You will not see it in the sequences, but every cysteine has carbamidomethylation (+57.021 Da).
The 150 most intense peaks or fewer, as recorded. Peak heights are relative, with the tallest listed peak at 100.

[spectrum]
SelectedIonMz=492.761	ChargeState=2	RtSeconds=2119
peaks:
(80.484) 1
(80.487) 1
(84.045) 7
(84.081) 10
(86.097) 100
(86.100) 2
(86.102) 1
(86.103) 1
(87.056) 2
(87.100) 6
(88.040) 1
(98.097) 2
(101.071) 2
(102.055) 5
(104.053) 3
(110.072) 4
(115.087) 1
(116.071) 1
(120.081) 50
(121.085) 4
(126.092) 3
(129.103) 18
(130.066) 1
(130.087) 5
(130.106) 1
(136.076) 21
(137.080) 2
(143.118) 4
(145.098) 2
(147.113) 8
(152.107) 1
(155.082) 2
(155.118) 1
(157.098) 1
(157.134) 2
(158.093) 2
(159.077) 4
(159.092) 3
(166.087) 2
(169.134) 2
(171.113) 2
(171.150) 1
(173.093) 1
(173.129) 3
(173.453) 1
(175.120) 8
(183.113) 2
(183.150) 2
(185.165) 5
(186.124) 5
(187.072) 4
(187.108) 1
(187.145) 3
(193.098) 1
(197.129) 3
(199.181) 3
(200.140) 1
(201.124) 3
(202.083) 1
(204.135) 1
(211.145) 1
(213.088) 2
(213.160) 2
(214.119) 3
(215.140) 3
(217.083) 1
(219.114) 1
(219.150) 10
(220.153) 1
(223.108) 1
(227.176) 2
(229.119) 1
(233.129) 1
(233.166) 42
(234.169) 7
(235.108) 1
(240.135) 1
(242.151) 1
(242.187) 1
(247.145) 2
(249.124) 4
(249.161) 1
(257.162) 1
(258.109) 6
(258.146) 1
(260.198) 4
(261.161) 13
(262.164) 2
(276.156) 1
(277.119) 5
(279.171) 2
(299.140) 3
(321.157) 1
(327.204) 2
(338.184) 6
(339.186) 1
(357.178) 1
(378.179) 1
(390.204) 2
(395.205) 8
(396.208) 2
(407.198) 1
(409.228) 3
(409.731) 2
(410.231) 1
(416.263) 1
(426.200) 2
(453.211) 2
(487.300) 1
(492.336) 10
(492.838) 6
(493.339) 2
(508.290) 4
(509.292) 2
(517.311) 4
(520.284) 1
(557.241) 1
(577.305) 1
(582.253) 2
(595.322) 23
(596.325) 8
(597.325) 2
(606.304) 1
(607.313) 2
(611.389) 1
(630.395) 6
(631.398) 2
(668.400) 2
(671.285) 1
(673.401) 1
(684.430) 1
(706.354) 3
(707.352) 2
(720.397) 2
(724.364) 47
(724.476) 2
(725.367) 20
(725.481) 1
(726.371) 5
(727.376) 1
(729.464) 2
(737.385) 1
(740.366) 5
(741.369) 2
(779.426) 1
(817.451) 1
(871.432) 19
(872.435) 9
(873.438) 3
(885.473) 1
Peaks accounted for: 175.120 = y1; 338.184 = y2; 395.205 = y3; 508.290 = y4; 595.322 = y5; 724.364 = y6; 871.432 = y7; 261.161 = b2; 390.204 = b3; 158.093 = y1-NH3; 321.157 = y2-NH3; 378.179 = y3-NH3; 706.354 = y6-H2O; 233.166 = a2; 143.118 = int(LG-CO); 171.113 = int(LG); 173.129 = int(SL-CO); 183.113 = int(SL-H2O); 201.124 = int(SL); 217.083 = int(ES); 240.135 = int(SLG-H2O); 249.124 = int(FE-CO); 258.146 = int(SLG); 277.119 = int(FE); 84.045 = imm E-H2O; 86.097 = imm L/I; 102.055 = imm E; 120.081 = imm F; 136.076 = imm Y; 121.085 = imm F iso1; 137.080 = imm Y iso1; 234.169 = a2 iso1; 262.164 = b2 iso1; 339.186 = y2 iso1; 396.208 = y3 iso1; 509.292 = y4 iso1; 596.325 = y5 iso1; 597.325 = y5 iso2; 707.352 = y6-H2O iso1; 725.367 = y6 iso1; 726.371 = y6 iso2; 727.376 = y6 iso3; 872.435 = y7 iso1; 873.438 = y7 iso2
Assignment: IFESLGYR
Assignment confidence: very strong, 99%
Molecular formula: C46H69N11O13
Theoretical neutral mass: 983.5076 Da
Backbone bonds with an ion: 7 of 7

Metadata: Protease for the digest: trypsin. MS2 spectra: HCD, acquired on Orbitrap Fusion Lumos.